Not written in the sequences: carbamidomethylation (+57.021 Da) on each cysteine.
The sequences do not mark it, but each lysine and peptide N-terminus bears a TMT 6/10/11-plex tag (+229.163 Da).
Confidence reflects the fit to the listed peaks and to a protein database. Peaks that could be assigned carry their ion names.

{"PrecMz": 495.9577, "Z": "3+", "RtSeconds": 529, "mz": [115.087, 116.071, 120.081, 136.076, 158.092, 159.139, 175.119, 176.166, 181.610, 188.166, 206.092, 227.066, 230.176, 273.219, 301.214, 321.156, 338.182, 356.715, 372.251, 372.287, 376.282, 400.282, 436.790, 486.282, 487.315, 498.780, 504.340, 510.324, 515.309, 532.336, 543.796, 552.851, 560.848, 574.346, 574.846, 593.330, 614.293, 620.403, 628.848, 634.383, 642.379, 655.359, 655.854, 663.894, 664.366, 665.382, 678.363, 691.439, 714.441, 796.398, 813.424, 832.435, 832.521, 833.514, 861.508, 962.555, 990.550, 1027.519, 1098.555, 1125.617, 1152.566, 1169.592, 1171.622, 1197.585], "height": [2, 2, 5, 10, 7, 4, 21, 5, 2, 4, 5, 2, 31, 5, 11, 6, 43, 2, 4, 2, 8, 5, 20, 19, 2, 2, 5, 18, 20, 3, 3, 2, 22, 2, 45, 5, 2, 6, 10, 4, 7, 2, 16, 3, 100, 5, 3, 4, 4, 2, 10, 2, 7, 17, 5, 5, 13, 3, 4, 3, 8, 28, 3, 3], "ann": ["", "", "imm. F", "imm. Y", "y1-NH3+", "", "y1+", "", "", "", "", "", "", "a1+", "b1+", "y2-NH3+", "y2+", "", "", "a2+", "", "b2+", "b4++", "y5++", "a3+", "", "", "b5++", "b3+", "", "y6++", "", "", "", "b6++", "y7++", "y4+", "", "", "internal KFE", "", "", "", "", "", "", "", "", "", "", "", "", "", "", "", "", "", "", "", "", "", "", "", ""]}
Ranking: {"AVDKFEYR": "99%"}
Mods: only the fixed ones; Formula: C63[13C]8H110N14[15N]2O18; Matched intensity: 40%; Protein match: RNA polymerase sigma factor RpoD (rpoD, P00579); Taxon: Escherichia coli

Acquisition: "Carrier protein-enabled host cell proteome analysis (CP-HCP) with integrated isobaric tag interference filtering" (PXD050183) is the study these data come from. Sample origin: Escherichia coli. Recorded for this sample: strain: DH5-alpha; material: cell lysate digest; medium: LB broth. Protease: trypsin. Spectra were acquired by HCD fragmentation; the instrument was Orbitrap Fusion.